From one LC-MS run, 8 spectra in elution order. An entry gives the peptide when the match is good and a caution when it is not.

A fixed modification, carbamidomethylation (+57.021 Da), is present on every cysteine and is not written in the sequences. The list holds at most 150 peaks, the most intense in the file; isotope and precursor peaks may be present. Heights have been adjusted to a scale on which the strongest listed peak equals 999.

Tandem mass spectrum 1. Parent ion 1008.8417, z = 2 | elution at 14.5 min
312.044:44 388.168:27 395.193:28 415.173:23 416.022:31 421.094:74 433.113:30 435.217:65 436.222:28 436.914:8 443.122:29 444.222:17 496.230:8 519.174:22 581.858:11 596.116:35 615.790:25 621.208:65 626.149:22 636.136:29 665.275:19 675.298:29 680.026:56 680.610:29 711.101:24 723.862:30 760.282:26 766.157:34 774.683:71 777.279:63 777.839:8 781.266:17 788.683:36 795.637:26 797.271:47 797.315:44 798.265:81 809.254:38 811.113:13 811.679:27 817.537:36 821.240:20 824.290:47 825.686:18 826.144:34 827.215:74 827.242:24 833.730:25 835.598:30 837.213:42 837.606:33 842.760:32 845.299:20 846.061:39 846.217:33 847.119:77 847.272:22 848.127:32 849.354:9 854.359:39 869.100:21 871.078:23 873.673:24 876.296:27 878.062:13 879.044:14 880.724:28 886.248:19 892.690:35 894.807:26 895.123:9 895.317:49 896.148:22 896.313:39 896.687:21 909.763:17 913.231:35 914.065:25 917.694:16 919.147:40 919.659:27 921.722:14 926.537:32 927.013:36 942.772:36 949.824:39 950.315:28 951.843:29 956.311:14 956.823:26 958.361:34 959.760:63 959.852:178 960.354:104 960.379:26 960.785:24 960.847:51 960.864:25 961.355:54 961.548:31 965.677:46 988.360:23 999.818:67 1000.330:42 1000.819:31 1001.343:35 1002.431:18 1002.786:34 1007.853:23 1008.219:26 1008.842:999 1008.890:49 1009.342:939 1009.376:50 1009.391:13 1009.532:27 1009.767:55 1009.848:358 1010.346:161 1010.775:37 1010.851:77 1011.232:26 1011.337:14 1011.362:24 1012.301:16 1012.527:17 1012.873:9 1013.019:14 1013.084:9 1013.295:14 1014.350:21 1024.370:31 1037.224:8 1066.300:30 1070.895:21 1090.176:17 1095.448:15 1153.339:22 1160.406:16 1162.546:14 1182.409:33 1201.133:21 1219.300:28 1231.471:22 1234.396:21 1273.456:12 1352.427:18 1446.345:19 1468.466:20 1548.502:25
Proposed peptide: HSLDS[Phospho]DEEEDDDDGGSSK - 0.35; alternatively HS[Phospho]LDSDEEEDDDDGGSSK - 0.25
The peaks do not settle the modification site.
Peak identities, taking the likeliest candidate: 1008.842 is p 2+, 1009.342 is p 2+ 13C, 959.852 is p-H3PO4 2+, 960.354 is p-H3PO4 2+ 13C, 435.217 is y5, 895.317 is y9, 896.313 is y9 13C, 1024.370 is y10, 436.222 is y5 13C, 665.275 is y7, 1352.427 is b11

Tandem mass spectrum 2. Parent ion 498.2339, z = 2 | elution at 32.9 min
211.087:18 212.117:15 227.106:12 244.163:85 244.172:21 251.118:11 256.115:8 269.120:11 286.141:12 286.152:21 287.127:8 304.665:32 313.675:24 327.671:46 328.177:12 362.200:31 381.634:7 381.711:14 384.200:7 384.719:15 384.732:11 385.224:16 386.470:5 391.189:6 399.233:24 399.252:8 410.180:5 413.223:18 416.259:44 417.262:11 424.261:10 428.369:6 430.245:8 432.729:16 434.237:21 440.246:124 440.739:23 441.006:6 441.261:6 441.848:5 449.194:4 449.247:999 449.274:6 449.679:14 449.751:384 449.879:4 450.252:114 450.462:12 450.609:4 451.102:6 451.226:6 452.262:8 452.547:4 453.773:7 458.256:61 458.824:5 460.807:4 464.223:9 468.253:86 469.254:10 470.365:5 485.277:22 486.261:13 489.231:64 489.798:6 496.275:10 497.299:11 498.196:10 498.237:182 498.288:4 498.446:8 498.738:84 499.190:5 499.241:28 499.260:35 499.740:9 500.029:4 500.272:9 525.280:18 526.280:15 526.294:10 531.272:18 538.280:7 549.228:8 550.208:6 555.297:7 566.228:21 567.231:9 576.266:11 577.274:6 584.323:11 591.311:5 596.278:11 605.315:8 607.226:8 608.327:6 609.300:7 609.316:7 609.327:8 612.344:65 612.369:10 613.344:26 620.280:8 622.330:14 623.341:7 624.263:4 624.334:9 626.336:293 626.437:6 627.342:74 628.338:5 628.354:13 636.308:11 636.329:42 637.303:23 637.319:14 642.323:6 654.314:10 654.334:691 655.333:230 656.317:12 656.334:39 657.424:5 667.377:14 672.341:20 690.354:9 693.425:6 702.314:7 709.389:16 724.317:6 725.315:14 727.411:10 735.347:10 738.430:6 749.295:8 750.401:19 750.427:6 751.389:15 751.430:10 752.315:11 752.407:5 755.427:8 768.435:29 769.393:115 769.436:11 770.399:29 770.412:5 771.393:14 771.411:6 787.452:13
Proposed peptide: ERLS[Phospho]WPK - 0.99
Peak identities: 449.247 is p-H3PO4 2+, 654.334 is b5-H3PO4, 449.751 is p-H3PO4 2+ 13C, 655.333 is b5-H3PO4 13C, 498.237 is p 2+, 450.252 is p-H3PO4 2+ 13C2, 468.253 is b4-H3PO4, 244.163 is y2, 498.738 is p 2+ 13C, 612.344 is y5-H3PO4, 489.231 is p-H2O 2+, 327.671 is b5-H3PO4 2+, 656.334 is b5-H3PO4 13C2, 768.435 is y6-H3PO4, 499.241 is p 2+ 13C2, 613.344 is y5-H3PO4 13C, 399.233 is b3, 566.228 is b4, 286.152 is b2, 413.223 is y3-NH3, 751.389 is b6-H3PO4, 269.120 is b2-NH3, 384.732 is y6-H3PO4 2+, 769.436 is y6-H3PO4 13C, 752.315 is b5, 469.254 is b4-H3PO4 13C, 499.740 is p 2+ 13C3, 567.231 is b4 13C, 430.245 is y3, 724.317 is a5

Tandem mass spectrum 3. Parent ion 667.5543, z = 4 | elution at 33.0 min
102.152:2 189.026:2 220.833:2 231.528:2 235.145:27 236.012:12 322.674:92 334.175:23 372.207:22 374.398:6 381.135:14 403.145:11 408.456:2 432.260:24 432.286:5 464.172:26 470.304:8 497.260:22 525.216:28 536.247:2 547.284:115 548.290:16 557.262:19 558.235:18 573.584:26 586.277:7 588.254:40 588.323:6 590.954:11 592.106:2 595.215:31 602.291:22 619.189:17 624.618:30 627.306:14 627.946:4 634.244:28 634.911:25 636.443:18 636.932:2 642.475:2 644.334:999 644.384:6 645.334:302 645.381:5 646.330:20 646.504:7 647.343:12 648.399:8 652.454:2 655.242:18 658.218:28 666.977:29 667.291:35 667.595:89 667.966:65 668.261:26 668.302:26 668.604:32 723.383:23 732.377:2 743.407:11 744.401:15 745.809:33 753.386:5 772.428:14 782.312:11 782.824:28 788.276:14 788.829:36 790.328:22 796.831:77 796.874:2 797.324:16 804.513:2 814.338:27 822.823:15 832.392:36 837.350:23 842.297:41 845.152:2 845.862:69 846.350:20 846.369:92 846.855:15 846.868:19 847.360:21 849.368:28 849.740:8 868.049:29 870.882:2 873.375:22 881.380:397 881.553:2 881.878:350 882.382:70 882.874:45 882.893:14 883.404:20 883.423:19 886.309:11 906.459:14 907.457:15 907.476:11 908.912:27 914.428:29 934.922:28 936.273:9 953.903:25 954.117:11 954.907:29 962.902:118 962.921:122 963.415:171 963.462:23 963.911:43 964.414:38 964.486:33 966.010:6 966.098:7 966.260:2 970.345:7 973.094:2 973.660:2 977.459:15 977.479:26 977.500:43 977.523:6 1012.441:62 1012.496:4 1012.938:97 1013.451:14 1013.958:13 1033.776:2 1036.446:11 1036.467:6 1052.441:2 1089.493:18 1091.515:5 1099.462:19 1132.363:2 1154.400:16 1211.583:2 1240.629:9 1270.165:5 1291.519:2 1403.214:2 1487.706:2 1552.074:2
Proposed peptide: KTHIQDNHDGTY[Phospho]TVAYVPDVTGR - 0.75; alternatively KTHIQDNHDGT[Phospho]YTVAYVPDVTGR - 0.10
The peaks do not settle the modification site.
Peak identities, taking the likeliest candidate: 644.334 is y6, 881.380 is b15 2+, 881.878 is b15 2+ 13C, 645.334 is y6 13C, 963.415 is b16 2+ 13C, 962.921 is b16 2+, 547.284 is y5, 1012.938 is b17 2+ 13C, 322.674 is y6 2+, 846.369 is b14 2+ 13C, 882.382 is b15 2+ 13C2, 845.862 is b14 2+, 1012.441 is b17 2+, 963.911 is b16 2+ 13C2, 977.500 is y9, 964.414 is b16 2+ 13C3, 745.809 is b12 2+, 953.903 is b16-H2O 2+, 432.260 is y4, 723.383 is b6, 334.175 is int VAY, 837.350 is b14-NH3 2+, 372.207 is y7 2+, 846.868 is b14 2+ 13C2, 1089.493 is b9, 548.290 is y5 13C, 907.457 is y8 13C, 627.306 is y6-NH3, 906.459 is y8, 743.407 is y7, 536.247 is b9-H2O 2+

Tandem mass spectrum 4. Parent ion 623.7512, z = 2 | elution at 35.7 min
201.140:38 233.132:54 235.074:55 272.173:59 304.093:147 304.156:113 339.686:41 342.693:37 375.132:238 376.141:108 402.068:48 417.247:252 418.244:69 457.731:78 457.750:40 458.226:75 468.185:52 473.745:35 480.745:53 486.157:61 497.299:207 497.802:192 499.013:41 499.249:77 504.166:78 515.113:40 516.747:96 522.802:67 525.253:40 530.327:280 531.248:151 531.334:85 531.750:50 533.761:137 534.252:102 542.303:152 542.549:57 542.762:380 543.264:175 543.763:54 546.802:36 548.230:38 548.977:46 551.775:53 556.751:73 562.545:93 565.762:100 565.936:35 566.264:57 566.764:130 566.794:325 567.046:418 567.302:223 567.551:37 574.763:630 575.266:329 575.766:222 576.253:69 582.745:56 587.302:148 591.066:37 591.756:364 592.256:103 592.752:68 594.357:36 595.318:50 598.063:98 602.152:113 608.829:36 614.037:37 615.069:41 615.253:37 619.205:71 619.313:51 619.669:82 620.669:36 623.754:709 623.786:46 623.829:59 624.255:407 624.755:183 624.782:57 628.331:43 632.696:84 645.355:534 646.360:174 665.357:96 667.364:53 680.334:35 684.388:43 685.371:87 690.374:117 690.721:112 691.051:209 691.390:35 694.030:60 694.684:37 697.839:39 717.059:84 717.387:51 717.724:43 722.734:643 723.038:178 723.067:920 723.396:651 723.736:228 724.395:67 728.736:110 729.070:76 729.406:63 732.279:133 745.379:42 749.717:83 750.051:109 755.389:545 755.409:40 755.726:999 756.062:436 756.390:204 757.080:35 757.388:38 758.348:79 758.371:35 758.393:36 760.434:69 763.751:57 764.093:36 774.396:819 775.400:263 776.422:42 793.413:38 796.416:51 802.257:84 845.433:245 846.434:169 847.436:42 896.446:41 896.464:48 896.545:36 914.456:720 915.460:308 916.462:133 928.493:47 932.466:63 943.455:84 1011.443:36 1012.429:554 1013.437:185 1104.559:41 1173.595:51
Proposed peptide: SM[Oxidation]S[Phospho]AEDLLER - 0.99
Peak identities: 774.396 is y6, 914.456 is y8-H3PO4, 623.754 is p 2+, 574.763 is p-H3PO4 2+, 1012.429 is y8, 645.355 is y5, 624.255 is p 2+ 13C, 591.756 is p-CH4SO 2+, 575.266 is p-H3PO4 2+ 13C, 915.460 is y8-H3PO4 13C, 530.327 is y4, 775.400 is y6 13C, 417.247 is y3, 845.433 is y7, 375.132 is b4-H3PO4, 575.766 is p-H3PO4 2+ 13C2, 1013.437 is y8 13C, 624.755 is p 2+ 13C2, 646.360 is y5 13C, 846.434 is y7 13C, 531.248 is y9-H3PO4 2+, 304.093 is b3-H3PO4, 732.279 is b7-H3PO4, 916.462 is y8-H3PO4 13C2, 602.152 is b5, 304.156 is y2, 592.256 is p-CH4SO 2+ 13C, 531.334 is y4 13C, 457.731 is y8-H3PO4 2+, 619.205 is b6-H3PO4, 592.752 is p-CH4SO 2+ 13C2, 235.074 is b2, 531.750 is y9-H3PO4 2+ 13C, 402.068 is b3, 628.331 is y5-NH3, 847.436 is y7 13C2

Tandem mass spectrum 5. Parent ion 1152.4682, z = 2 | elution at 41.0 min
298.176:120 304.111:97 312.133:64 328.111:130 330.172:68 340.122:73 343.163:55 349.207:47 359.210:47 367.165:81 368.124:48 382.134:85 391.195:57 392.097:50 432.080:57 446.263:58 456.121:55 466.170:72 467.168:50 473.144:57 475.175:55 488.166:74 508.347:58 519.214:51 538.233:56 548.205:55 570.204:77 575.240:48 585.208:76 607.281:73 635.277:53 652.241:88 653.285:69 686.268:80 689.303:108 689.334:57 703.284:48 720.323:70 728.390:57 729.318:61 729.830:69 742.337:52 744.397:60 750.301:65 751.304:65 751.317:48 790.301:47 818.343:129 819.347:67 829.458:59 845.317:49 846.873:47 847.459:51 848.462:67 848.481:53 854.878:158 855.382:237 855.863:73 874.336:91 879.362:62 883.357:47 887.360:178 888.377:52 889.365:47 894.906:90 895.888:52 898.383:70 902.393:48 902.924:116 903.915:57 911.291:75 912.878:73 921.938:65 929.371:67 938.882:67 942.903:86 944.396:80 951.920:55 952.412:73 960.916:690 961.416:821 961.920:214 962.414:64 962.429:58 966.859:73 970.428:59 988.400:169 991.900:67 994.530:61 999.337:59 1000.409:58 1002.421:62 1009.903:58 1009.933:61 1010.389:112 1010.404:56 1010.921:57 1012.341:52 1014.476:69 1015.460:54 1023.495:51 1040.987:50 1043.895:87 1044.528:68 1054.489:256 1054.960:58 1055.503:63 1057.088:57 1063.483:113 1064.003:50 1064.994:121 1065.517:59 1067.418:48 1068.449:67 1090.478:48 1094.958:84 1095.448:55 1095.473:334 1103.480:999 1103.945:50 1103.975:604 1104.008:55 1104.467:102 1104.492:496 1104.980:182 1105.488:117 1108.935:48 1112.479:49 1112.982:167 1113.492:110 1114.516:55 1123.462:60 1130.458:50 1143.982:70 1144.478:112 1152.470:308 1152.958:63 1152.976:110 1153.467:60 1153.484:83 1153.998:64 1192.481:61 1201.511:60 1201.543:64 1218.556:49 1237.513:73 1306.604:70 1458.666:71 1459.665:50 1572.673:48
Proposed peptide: VADPDHDHTGFLT[Phospho]EY[Phospho]VATR - 0.90
Peak identities: 1103.480 is p-H3PO4 2+, 961.416 is y16-H3PO4 2+ 13C, 960.916 is y16-H3PO4 2+, 1103.975 is p-H3PO4 2+ 13C, 1152.470 is p 2+, 855.382 is y14-H3PO4 2+ 13C, 961.920 is y16-H3PO4 2+ 13C2, 887.360 is b8, 988.400 is b9, 854.878 is y14-H3PO4 2+, 328.111 is int DPD, 818.343 is y6, 1152.976 is p 2+ 13C, 689.303 is y5, 1153.484 is p 2+ 13C2, 607.281 is a6, 653.285 is b12 2+, 1014.476 is y8-H3PO4, 330.172 is y3-NH3, 819.347 is y6 13C, 750.301 is b7, 962.414 is y16-H3PO4 2+ 13C3, 1192.481 is b11, 999.337 is y7, 446.263 is y4, 962.429 is y16-H3PO4 2+ 13C3, 1009.903 is y16 2+, 1010.404 is y16 2+ 13C, 635.277 is b6, 1218.556 is y10-H3PO4, 1067.418 is y17 2+

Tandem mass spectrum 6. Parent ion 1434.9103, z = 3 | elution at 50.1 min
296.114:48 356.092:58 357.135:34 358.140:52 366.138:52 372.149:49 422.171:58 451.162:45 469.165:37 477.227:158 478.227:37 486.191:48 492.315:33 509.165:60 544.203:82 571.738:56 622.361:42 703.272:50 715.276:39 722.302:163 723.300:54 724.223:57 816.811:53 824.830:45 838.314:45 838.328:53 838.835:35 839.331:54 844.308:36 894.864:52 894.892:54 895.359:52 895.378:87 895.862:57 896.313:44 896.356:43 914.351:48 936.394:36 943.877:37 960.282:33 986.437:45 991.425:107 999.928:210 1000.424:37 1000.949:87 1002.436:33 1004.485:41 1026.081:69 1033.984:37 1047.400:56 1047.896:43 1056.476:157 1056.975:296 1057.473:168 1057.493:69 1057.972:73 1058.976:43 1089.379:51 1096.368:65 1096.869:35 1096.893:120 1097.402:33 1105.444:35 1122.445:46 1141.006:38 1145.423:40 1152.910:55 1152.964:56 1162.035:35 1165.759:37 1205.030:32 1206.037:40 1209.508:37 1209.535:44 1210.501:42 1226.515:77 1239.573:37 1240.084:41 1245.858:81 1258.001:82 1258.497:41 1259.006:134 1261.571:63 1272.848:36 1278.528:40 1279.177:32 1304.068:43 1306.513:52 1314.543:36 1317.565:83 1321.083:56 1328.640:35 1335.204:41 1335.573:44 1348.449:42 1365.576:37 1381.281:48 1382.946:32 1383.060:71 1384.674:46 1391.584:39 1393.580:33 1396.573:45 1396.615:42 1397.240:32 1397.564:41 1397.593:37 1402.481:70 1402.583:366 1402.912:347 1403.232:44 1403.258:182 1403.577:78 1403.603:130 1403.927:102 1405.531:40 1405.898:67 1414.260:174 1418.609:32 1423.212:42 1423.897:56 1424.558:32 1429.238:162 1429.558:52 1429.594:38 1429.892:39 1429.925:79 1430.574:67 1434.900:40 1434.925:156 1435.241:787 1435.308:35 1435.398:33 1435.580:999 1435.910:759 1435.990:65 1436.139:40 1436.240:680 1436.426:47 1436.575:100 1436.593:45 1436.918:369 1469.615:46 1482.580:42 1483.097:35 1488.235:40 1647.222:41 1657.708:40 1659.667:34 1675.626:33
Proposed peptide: [Acetyl]-AGEGDQQDAAHNMGNHLPLLPAES[Phospho]EEEDEM[Oxidation]EVEDQDSK - 0.65; alternatively [Acetyl]-AGEGDQQDAAHNMGNHLPLLPAESEEEDEM[Oxidation]EVEDQDS[Phospho]K - 0.20
The peaks do not settle the modification site.
Peak identities, taking the likeliest candidate: 1056.975 is b20 2+ 13C, 999.928 is b19 2+, 1057.473 is b20 2+ 13C2, 1429.238 is p-NH3 3+, 477.227 is y4, 1056.476 is b20 2+, 991.425 is b19-NH3 2+, 1258.001 is y21 2+, 1057.972 is b20 2+ 13C3, 1383.060 is y23 2+, 1096.368 is y18 2+, 895.862 is b17 2+ 13C2, 1047.400 is y18-H3PO4 2+, 1152.910 is y19 2+, 839.331 is b16 2+ 13C2, 838.328 is b16 2+, 895.359 is b17 2+ 13C, 894.864 is b17 2+, 703.272 is y6-H2O, 372.149 is int DQQ, 914.351 is b9, 1122.445 is b11, 1304.068 is b25-H3PO4 2+, 896.356 is b17 2+ 13C3, 1047.896 is y18-H3PO4 2+ 13C, 1258.497 is y21 2+ 13C, 1335.204 is y35 3+, 1240.084 is b24-H3PO4 2+ 13C, 1434.900 is p 3+, 1239.573 is b24-H3PO4 2+, 478.227 is y4 13C, 1000.424 is b19 2+ 13C, 1314.543 is y22 2+, 838.835 is b16 2+ 13C, 1096.869 is y18 2+ 13C, 357.135 is b4, 1659.667 is y28 2+, 1675.626 is b16, 492.315 is int PLLPA, 1424.558 is b14, 1205.030 is b23 2+

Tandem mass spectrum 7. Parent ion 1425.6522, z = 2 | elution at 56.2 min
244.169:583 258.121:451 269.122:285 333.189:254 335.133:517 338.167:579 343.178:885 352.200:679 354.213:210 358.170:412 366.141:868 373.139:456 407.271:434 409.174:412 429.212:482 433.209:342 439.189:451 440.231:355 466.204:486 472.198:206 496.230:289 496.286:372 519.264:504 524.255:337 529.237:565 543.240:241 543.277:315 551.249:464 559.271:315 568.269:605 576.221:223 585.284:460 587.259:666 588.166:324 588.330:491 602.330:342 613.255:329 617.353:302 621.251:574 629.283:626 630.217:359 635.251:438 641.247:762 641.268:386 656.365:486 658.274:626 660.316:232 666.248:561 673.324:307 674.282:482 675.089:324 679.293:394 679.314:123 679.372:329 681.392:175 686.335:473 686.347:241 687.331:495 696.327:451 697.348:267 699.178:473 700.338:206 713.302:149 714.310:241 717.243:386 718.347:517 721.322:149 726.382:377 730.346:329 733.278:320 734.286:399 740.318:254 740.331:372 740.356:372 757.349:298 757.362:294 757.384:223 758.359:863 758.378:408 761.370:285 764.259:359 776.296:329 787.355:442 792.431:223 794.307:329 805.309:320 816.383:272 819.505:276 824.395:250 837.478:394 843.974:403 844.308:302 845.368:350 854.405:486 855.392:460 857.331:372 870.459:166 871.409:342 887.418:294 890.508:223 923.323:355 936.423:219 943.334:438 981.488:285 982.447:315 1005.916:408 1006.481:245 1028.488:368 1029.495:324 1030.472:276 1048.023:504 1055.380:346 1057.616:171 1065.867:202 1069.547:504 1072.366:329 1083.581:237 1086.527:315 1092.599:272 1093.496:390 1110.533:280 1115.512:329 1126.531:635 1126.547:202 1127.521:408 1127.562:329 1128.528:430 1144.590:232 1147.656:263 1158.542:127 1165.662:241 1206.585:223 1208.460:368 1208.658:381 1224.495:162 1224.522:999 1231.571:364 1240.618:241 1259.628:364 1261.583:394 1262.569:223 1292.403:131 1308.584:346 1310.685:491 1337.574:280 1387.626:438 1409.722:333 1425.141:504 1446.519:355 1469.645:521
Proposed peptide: WVEENVPSSVTDVALPALLDS[Phospho]DEER - 0.90
Peak identities: 1224.522 is y10, 641.247 is b5-NH3, 1126.531 is y10-H3PO4, 658.274 is b5, 1048.023 is y20-H3PO4 2+, 1310.685 is y12-H3PO4, 854.405 is b7, 943.334 is y7, 740.331 is b6-NH3, 1028.488 is b9, 845.368 is y7-H3PO4, 433.209 is y3, 1409.722 is y13-H3PO4, 1029.495 is b9 13C, 757.349 is b6, 1110.533 is b10-NH3, 1337.574 is y11

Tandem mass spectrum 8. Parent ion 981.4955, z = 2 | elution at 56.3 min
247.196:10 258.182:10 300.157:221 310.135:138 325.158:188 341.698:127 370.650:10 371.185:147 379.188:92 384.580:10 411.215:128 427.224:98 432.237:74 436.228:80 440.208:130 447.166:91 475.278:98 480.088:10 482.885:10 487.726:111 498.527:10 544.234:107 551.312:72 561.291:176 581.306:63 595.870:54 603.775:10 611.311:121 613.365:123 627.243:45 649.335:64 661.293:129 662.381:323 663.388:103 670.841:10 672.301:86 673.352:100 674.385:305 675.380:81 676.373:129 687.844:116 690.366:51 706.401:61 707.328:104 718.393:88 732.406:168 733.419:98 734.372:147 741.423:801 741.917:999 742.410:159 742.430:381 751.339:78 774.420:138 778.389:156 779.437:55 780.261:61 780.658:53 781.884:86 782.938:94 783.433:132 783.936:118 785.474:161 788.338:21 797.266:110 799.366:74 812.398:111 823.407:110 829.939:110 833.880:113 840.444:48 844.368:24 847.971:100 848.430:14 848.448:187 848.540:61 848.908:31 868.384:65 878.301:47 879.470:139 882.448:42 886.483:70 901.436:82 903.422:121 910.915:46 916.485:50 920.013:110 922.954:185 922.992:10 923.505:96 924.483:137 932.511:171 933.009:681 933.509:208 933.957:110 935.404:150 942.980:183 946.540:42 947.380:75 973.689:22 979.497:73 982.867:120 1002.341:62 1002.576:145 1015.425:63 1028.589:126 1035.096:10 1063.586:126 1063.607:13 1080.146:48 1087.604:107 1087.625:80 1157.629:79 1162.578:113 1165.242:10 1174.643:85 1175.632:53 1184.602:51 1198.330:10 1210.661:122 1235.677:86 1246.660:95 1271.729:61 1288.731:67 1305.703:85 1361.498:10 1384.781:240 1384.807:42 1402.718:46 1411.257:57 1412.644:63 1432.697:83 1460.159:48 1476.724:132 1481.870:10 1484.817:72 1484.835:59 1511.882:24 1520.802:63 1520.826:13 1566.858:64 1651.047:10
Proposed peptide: AVET[Phospho]PPLSSVNLLEGLSR - 0.90
Peak identities: 741.917 is y14 2+ 13C, 741.423 is y14 2+, 674.385 is y6, 1384.781 is y13, 300.157 is b3, 561.291 is y5, 932.511 is p-H3PO4 2+, 732.406 is y14-H2O 2+, 783.433 is y15-H3PO4 2+ 13C, 783.936 is y15-H3PO4 2+ 13C2, 823.407 is y15-NH3 2+, 1087.604 is y10, 782.938 is y15-H3PO4 2+, 1174.643 is y11, 1157.629 is y11-NH3

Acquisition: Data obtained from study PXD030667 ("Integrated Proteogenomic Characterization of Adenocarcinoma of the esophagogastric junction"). Taxon: Homo sapiens. Digestion was done with trypsin. Data were collected on autoflex.